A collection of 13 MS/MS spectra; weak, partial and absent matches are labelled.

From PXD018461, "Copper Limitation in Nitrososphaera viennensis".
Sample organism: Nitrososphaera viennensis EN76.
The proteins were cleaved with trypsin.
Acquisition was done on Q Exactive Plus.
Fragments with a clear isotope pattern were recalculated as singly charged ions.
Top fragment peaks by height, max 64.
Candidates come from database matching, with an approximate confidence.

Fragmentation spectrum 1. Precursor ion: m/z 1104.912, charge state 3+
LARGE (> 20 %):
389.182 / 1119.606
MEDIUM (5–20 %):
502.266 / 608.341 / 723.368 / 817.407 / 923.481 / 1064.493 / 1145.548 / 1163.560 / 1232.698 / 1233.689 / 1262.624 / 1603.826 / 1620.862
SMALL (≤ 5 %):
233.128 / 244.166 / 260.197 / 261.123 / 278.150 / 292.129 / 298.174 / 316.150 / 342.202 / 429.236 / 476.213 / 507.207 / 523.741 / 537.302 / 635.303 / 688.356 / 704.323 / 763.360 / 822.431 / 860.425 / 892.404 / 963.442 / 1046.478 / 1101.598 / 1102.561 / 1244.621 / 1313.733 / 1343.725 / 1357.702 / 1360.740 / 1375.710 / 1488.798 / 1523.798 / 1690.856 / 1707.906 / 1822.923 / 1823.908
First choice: VDYEKQEATVVLLDSPYQIPVTVDANYLK isolated at M+2
Posterior probability: 99%
Close rivals: none
Elemental formula: C151H236N34O49
Neutral mass: 3311.714 Da (M+2 peak)
Peak assignments: 260.197 -> y(2); 537.302 -> y(4); 608.341 -> y(5); 723.368 -> y(6); 822.431 -> y(7); 923.481 -> y(8); 1119.606 -> y(10); 1232.698 -> y(11); 1360.740 -> y(12); 1523.798 -> y(13); 1620.862 -> y(14); 1707.906 -> y(15); 1822.923 -> y(16); 507.207 -> b(4); 635.303 -> b(5); 763.360 -> b(6); 892.404 -> b(7); 963.442 -> b(8); 1064.493 -> b(9); 1163.560 -> b(10); 1262.624 -> b(11); 1375.710 -> b(12); 688.356 -> b(12)(2+); 1488.798 -> b(13); 1603.826 -> b(14); 1690.856 -> b(15); 1101.598 -> y(10)-H2O; 1343.725 -> y(12)-NH3; 1046.478 -> b(9)-H2O; 523.741 -> b(9)-H2O(2+); 1145.548 -> b(10)-H2O; 1244.621 -> b(11)-H2O; 1357.702 -> b(12)-H2O; 233.128 -> internal PY-CO; 261.123 -> internal PY; 292.129 -> internal YQ; 298.174 -> internal PVT; 316.150 -> internal LDS; 342.202 -> internal LLD; 389.182 -> internal PYQ; 429.236 -> internal LLDS; 476.213 -> internal SPYQ; 502.266 -> internal PYQI

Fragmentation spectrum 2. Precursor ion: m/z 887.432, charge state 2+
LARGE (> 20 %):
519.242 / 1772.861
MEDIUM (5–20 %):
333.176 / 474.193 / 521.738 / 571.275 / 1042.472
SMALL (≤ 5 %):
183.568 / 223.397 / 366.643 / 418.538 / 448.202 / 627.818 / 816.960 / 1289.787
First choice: SRDDQFVGHVIADADK isolated at M+1
Posterior probability: 90%
Close rivals: none
Elemental formula: C75H117N23O27
Neutral mass: 1772.849 Da (M+1 peak)
Peak assignments: 333.176 -> y(3); 448.202 -> y(4); 519.242 -> y(5); 474.193 -> b(4); 1042.472 -> b(9); 521.738 -> b(9)(2+); 571.275 -> b(10)(2+); 627.818 -> b(11)(2+); 1772.861 -> prec

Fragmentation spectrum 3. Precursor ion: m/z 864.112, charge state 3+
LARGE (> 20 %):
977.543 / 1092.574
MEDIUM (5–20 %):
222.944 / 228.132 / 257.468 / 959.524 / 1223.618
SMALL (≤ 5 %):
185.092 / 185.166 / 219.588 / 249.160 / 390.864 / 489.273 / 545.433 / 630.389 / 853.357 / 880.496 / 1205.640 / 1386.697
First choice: KLADAGFGFESVYIDPSYSAAILR
Posterior probability: 60%
Close rivals: none
Neutral mass: 2589.314 Da
Peak assignments: 630.389 -> y(6); 880.496 -> y(8); 977.543 -> y(9); 489.273 -> y(9)(2+); 1092.574 -> y(10); 1205.640 -> y(11); 959.524 -> y(9)-H2O; 185.092 -> internal PS

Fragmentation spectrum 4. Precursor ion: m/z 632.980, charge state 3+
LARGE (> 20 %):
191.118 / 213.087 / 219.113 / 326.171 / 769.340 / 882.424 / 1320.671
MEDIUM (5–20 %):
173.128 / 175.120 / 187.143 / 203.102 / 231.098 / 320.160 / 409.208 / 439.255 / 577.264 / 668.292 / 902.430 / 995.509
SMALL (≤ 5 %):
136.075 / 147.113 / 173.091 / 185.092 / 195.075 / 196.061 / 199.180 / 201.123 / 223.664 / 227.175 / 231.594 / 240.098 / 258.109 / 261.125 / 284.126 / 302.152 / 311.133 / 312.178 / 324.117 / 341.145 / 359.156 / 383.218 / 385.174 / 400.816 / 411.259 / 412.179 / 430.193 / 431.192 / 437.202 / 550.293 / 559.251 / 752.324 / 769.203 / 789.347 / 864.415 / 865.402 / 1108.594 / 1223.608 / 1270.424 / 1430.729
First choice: FATEQPDLILTN(-17.03)GMAHR
Posterior probability: 70%
Close rivals: none
Neutral mass: 1895.918 Da
Peak assignments: 175.120 -> y(1); 312.178 -> y(2); 383.218 -> y(3); 668.292 -> y(6); 769.340 -> y(7); 385.174 -> y(7)(2+); 882.424 -> y(8); 995.509 -> y(9); 1108.594 -> y(10); 1223.608 -> y(11); 1320.671 -> y(12); 219.113 -> b(2); 320.160 -> b(3); 577.264 -> b(5); 789.347 -> b(7); 902.430 -> b(8); 864.415 -> y(8)-H2O; 865.402 -> y(8)-NH3; 1430.729 -> y(13)-H2O; 302.152 -> b(3)-H2O; 431.192 -> b(4)-H2O; 559.251 -> b(5)-H2O; 191.118 -> a(2); 173.091 -> internal AT; 185.092 -> internal PD-CO; 199.180 -> internal LI-CO; 203.102 -> internal TE-CO; 213.087 -> internal PD; 227.175 -> internal LI; 231.098 -> internal TE; 240.098 -> internal EQ-H2O; 258.109 -> internal EQ; 326.171 -> internal PDL; 341.145 -> internal QPD; 359.156 -> internal TEQ; 430.193 -> internal ATEQ; 439.255 -> internal PDLI

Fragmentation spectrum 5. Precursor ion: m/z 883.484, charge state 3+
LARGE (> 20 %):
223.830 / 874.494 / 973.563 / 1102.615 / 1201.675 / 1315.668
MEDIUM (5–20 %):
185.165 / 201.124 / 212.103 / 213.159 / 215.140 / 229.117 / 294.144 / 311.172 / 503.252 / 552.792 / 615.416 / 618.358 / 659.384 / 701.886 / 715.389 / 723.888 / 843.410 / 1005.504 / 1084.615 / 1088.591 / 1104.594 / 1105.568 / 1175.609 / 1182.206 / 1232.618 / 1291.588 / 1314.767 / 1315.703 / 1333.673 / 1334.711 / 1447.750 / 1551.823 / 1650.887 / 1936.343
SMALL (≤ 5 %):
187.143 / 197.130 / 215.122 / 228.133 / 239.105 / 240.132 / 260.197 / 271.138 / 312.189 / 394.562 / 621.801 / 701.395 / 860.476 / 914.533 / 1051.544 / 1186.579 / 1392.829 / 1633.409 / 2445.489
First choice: TPLPHISGSDVAGTIVEVGSDVQKLK isolated at M+1
Posterior probability: 98%
Close rivals: none
Elemental formula: C116H195N31O39
Neutral mass: 2647.430 Da (M+1 peak)
Peak assignments: 260.197 -> y(2); 615.416 -> y(5); 874.494 -> y(8); 973.563 -> y(9); 1102.615 -> y(10); 1201.675 -> y(11); 1314.767 -> y(12); 312.189 -> b(3); 659.384 -> b(6); 1005.504 -> b(10); 503.252 -> b(10)(2+); 552.792 -> b(11)(2+); 1175.609 -> b(12); 1232.618 -> b(13); 1333.673 -> b(14); 723.888 -> b(15)(2+); 1084.615 -> y(10)-H2O; 1315.668 -> b(14)-H2O; 185.165 -> internal IV-CO; 187.143 -> internal TI-CO; 197.130 -> internal TI-H2O; 201.124 -> internal IS; 213.159 -> internal IV; 215.140 -> internal TI; 228.133 -> internal VQ; 229.117 -> internal VE

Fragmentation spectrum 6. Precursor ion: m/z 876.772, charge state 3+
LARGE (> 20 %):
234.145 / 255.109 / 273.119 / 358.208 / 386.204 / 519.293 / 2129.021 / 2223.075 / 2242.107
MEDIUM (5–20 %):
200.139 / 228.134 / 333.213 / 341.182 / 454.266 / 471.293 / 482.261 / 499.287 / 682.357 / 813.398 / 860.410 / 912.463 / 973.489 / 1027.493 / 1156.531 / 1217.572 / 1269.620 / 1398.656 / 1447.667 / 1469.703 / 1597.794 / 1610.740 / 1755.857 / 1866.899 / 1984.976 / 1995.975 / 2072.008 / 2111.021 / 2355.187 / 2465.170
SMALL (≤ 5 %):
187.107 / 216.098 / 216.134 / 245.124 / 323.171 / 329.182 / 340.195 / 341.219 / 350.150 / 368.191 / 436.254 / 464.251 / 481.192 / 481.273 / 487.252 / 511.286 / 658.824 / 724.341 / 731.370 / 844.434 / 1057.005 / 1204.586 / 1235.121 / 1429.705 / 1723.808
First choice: GTNLLGSTQGTKAELEDVMYWVSK isolated at M+1
Posterior probability: 99%
Close rivals: none
Elemental formula: C115H183N29O39S
Neutral mass: 2627.294 Da (M+1 peak)
Peak assignments: 234.145 -> y(2); 333.213 -> y(3); 519.293 -> y(4); 682.357 -> y(5); 813.398 -> y(6); 912.463 -> y(7); 1027.493 -> y(8); 1156.531 -> y(9); 1269.620 -> y(10); 1398.656 -> y(11); 1469.703 -> y(12); 1597.794 -> y(13); 1755.857 -> y(15); 1984.976 -> y(17); 2072.008 -> y(18); 2129.021 -> y(19); 2242.107 -> y(20); 2355.187 -> y(21); 1235.121 -> y(22)(2+); 273.119 -> b(3); 386.204 -> b(4); 499.287 -> b(5); 973.489 -> b(19)(2+); 216.134 -> y(2)-H2O; 1866.899 -> y(16)-NH3; 2111.021 -> y(19)-H2O; 255.109 -> b(3)-H2O; 368.191 -> b(4)-H2O; 481.273 -> b(5)-H2O; 482.261 -> b(5)-NH3; 245.124 -> a(3); 358.208 -> a(4); 471.293 -> a(5); 187.107 -> internal VS; 200.139 -> internal KA; 216.098 -> internal TN; 228.134 -> internal NL; 329.182 -> internal TNL; 341.219 -> internal NLL; 350.150 -> internal YW; 481.192 -> internal MYW

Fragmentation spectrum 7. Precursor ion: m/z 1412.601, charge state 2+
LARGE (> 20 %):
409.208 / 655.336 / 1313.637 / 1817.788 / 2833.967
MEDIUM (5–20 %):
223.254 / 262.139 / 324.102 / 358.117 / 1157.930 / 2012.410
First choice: YC(+57.02)GEQGYDTSYWGPEVEFFVFDK isolated at M+1
Posterior probability: 60%
Close rivals: none
Neutral mass: 2823.187 Da (M+1 peak)
Peak assignments: 262.139 -> y(2); 409.208 -> y(3); 655.336 -> y(5); 1313.637 -> y(11); 324.102 -> b(2)

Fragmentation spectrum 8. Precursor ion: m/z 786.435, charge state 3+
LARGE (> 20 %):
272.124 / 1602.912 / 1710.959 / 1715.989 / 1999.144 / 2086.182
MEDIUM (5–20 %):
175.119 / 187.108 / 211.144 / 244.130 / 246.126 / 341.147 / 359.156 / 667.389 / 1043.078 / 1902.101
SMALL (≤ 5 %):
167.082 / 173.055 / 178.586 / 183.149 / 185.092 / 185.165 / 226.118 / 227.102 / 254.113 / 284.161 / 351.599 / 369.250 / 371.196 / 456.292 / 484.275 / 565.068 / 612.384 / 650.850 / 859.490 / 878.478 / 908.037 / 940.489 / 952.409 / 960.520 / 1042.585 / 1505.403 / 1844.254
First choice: unassigned
Neutral mass: 2356.283 Da

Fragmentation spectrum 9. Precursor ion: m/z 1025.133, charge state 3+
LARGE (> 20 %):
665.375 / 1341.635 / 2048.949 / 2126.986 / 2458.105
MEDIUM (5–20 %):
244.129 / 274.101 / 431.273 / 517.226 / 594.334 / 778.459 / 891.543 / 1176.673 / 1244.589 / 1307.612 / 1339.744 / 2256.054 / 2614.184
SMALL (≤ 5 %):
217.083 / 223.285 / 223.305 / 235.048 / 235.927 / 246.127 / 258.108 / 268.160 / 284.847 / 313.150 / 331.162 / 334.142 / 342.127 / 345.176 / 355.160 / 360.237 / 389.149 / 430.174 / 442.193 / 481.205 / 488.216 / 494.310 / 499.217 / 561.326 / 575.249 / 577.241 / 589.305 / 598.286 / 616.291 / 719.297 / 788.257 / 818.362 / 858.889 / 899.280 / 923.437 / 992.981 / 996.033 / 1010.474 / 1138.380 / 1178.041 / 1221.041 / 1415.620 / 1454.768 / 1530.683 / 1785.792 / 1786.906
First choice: SGVSEGVCVEPEDSEDDYGEVLIAYAGRK
Posterior probability: 99%
Close rivals: none
Elemental formula: C130H201N33O51S
Neutral mass: 3072.377 Da
Peak assignments: 360.237 -> y(3); 431.273 -> y(4); 594.334 -> y(5); 665.375 -> y(6); 778.459 -> y(7); 891.543 -> y(8); 1176.673 -> y(11); 1339.744 -> y(12); 1454.768 -> y(13); 2126.986 -> y(19); 2256.054 -> y(20); 1178.041 -> y(21)(2+); 2458.105 -> y(22); 2614.184 -> y(24); 1307.612 -> y(24)(2+); 1415.620 -> y(26)(2+); 244.129 -> b(3); 331.162 -> b(4); 517.226 -> b(6); 616.291 -> b(7); 719.297 -> b(8); 818.362 -> b(9); 1221.041 -> y(22)-NH3(2+); 313.150 -> b(4)-H2O; 442.193 -> b(5)-H2O; 499.217 -> b(6)-H2O; 598.286 -> b(7)-H2O; 217.083 -> internal SE; 274.101 -> internal SEG; 342.127 -> internal PED; 389.149 -> internal EGVC

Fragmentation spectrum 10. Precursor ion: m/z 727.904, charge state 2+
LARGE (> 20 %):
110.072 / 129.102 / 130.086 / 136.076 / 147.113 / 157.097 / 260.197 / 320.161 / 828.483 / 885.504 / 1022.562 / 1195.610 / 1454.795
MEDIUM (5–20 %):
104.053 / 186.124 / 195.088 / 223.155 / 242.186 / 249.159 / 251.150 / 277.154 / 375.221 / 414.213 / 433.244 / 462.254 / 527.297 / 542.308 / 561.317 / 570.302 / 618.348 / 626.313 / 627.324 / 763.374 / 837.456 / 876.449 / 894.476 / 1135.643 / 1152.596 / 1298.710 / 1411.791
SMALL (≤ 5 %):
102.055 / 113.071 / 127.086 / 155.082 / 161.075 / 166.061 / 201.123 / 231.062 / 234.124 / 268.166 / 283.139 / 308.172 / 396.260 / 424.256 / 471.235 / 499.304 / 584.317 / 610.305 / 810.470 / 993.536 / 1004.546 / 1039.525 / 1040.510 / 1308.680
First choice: (+43.01)-IYLHGPIGVSDLK
Posterior probability: 85%
Close rivals: none
Elemental formula: C67H107N17O19
Neutral mass: 1453.793 Da
Peak assignments: 147.113 -> y(1); 260.197 -> y(2); 375.221 -> y(3); 462.254 -> y(4); 561.317 -> y(5); 618.348 -> y(6); 828.483 -> y(8); 885.504 -> y(9); 1022.562 -> y(10); 1135.643 -> y(11); 1298.710 -> y(12); 157.097 -> b(1); 320.161 -> b(2); 433.244 -> b(3); 570.302 -> b(4); 627.324 -> b(5); 837.456 -> b(7); 894.476 -> b(8); 1195.610 -> b(11); 1308.680 -> b(12); 130.086 -> y(1)-NH3; 242.186 -> y(2)-H2O; 810.470 -> y(8)-H2O; 1004.546 -> y(10)-H2O; 129.102 -> a(1); 542.308 -> a(4); 1454.795 -> prec; 127.086 -> internal GP-CO; 155.082 -> internal GP; 195.088 -> internal HG; 223.155 -> internal LH-CO; 249.159 -> internal YL-CO; 251.150 -> internal LH; 268.166 -> internal GPI; 277.154 -> internal YL; 308.172 -> internal LHG; 414.213 -> internal YLH; 471.235 -> internal YLHG; 110.072 -> imm H; 136.076 -> imm Y

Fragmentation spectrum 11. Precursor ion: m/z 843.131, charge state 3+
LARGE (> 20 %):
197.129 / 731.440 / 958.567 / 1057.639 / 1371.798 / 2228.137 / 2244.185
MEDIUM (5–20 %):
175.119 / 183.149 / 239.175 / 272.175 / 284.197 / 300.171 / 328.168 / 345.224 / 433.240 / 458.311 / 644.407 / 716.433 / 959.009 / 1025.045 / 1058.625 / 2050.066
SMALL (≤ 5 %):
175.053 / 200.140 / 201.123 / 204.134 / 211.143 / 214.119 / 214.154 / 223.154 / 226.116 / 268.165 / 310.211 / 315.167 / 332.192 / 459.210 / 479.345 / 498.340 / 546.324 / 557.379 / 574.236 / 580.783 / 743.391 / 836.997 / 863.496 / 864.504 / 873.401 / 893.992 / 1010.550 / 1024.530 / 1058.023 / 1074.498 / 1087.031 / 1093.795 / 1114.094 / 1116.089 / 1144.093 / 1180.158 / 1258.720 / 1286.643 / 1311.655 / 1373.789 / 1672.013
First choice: AVIPVMMN(+0.98)GNKGGSIVNISSVLGIR
Posterior probability: 70%
Close rivals: AVIPVMMNGN(+0.98)KGGSIVNISSVLGIR, probability 10%
The peaks do not settle the modification site.
Neutral mass: 2526.371 Da
Peak assignments, assuming the first: 175.119 -> y(1); 345.224 -> y(3); 458.311 -> y(4); 557.379 -> y(5); 644.407 -> y(6); 731.440 -> y(7); 958.567 -> y(9); 1057.639 -> y(10); 1371.798 -> y(14); 959.009 -> y(19)(2+); 1024.530 -> y(20)(2+); 2244.185 -> y(22); 284.197 -> b(3); 1114.094 -> y(22)-NH3(2+); 183.149 -> internal IP-CO; 197.129 -> internal PV; 201.123 -> internal SI; 211.143 -> internal IP; 214.119 -> internal VN; 310.211 -> internal VIP; 315.167 -> internal NIS; 328.168 -> internal PVM; 459.210 -> internal PVMM; 574.236 -> internal PVMMN(+0.98)

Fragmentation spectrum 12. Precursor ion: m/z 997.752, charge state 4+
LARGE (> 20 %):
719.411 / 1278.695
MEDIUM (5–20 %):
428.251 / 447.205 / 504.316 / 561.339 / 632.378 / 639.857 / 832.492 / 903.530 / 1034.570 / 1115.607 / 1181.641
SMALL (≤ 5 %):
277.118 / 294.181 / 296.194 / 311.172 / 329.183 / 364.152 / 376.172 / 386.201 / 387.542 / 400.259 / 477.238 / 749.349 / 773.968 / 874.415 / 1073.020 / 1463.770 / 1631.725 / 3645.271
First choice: ITNVTTIRDTP(+15.99)SGDC(+57.02)DVVSFELSGQPFMAISAGPLFK isolated at M+1
Posterior probability: 90%
Close rivals: none
Elemental formula: C175H276N44O58S2
Neutral mass: 3986.979 Da (M+1 peak)
Peak assignments: 294.181 -> y(2); 504.316 -> y(4); 561.339 -> y(5); 632.378 -> y(6); 719.411 -> y(7); 832.492 -> y(8); 903.530 -> y(9); 1034.570 -> y(10); 1181.641 -> y(11); 1278.695 -> y(12); 639.857 -> y(12)(2+); 1463.770 -> y(14); 329.183 -> b(3); 428.251 -> b(4); 1115.607 -> b(10); 311.172 -> b(3)-H2O; 277.118 -> internal FE; 364.152 -> internal SFE; 376.172 -> internal PFM; 386.201 -> internal LSGQ; 447.205 -> internal PFMA; 477.238 -> internal SFEL

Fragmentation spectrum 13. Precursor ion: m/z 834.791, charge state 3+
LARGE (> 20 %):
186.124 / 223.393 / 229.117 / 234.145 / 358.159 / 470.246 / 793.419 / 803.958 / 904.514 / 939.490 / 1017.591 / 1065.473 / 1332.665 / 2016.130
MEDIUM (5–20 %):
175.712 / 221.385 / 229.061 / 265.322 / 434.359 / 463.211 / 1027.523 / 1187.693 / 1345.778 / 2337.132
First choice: VSDGKPVANAFASAK(+42.01)LTVIKGGDSK
Posterior probability: 40%
Close rivals: none
Neutral mass: 2501.351 Da
Peak assignments: 234.145 -> y(2); 463.211 -> y(5); 904.514 -> y(9); 1017.591 -> y(10); 1187.693 -> y(11); 1345.778 -> y(13); 2016.130 -> y(20); 939.490 -> b(10); 470.246 -> b(10)(2+)